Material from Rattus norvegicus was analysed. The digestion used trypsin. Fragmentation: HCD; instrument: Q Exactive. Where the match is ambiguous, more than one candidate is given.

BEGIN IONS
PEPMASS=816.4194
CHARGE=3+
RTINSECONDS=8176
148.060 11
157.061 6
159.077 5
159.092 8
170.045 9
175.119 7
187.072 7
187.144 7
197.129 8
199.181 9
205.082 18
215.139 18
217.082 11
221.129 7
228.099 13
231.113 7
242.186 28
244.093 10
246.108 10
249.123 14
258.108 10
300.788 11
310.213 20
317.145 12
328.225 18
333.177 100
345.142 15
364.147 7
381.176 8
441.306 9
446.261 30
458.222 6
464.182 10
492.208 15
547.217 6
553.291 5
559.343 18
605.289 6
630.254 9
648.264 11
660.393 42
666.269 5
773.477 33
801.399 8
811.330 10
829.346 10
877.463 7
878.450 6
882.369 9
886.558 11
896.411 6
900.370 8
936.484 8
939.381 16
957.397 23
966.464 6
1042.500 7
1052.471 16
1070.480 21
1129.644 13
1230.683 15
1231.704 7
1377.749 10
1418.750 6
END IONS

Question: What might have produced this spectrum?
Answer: {"SSAAM(ox)TTYAGIFTDQLLTLLKGE": "99%"}

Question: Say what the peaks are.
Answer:
m/z 148.060: y1
m/z 205.082: y2
m/z 333.177: y3
m/z 446.261: y4
m/z 559.343: y5
m/z 660.393: y6
m/z 773.477: y7
m/z 886.558: y8
m/z 1129.644: y10
m/z 1230.683: y11
m/z 1377.749: y12
m/z 246.108: b3
m/z 317.145: b4
m/z 464.182: b5
m/z 666.269: b7
m/z 829.346: b8
m/z 900.370: b9
m/z 957.397: b10
m/z 1070.480: b11
m/z 187.072: y2-H2O
m/z 157.061: b2-H2O
m/z 228.099: b3-H2O
m/z 547.217: b6-H2O
m/z 648.264: b7-H2O
m/z 811.330: b8-H2O
m/z 882.369: b9-H2O
m/z 939.381: b10-H2O
m/z 1052.471: b11-H2O
m/z 159.077: internal SA
m/z 187.144: internal LT-CO
m/z 197.129: internal LT-H2O
m/z 215.139: internal LT
m/z 217.082: internal TD
m/z 221.129: internal FT-CO
m/z 231.113: internal FT-H2O
m/z 242.186: internal LK
m/z 244.093: internal DQ
m/z 249.123: internal FT
m/z 310.213: internal LLT-H2O
m/z 328.225: internal LLT
m/z 345.142: internal TDQ
m/z 364.147: internal FTD
m/z 441.306: internal LLTL
m/z 458.222: internal TDQL
m/z 492.208: internal FTDQ

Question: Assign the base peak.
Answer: The ion y3 accounts for m/z 333.177: the last 3 residues (KGE), charge 1+.